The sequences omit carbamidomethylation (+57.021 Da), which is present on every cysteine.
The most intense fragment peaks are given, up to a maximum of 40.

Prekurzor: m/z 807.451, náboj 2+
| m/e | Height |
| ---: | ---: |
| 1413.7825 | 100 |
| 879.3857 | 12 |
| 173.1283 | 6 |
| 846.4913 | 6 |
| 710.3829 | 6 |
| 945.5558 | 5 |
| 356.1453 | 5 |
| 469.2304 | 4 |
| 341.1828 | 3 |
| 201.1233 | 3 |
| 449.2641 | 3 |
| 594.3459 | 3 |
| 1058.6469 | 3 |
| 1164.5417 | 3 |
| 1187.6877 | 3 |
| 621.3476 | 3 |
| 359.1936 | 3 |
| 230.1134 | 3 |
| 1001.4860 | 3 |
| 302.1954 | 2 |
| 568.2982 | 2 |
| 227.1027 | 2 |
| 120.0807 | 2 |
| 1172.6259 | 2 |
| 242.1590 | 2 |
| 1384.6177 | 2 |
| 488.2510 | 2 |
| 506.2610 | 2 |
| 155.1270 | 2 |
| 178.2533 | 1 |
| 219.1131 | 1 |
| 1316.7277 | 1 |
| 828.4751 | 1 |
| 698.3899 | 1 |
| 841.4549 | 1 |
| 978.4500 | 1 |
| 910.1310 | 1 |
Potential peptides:
  TVPEELVK[Label:13C(6)15N(2)]PEELSK[Label:13C(6)15N(2)], firm, 99%
Chemical formula: C59[13C]12H120N12[15N]4O25; Intensity explained: 76%; Cleavages seen: 9 of 13; Protein: Pre-mRNA-processing factor 19 (PRPF19, Q9UMS4); Residues: 193-206; Organism: Homo sapiens
Fragment annotation: 1413.7825: y_12 | 173.1283: a_2 | 846.4913: y_7 | 710.3829: y_6 | 945.5558: y_8 | 356.1453: internal PEE | 469.2304: internal PEEL | 201.1233: b_2 | 594.3459: y_10++ | 1058.6469: y_9 | 1187.6877: y_10 | 568.2982: internal PEELV | 227.1027: internal PE | 242.1590: y_2 | 155.1270: y_1 | 1316.7277: y_11 | 828.4751: y_7-H2O | 698.3899: y_12-H2O++

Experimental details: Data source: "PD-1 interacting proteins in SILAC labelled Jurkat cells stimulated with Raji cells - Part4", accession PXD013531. The sample material stems from Homo sapiens. Sample conditions: strain: Jurkat T cells with heavy-labelled Raji B cells; material: PD-1-OST affinity-purified complexes from cell lysate; extract: Strep-Tactin affinity purification. Digested with trypsin. Instrument of acquisition: Orbitrap Fusion Lumos. Note that fragments of known charge are reported as if singly charged.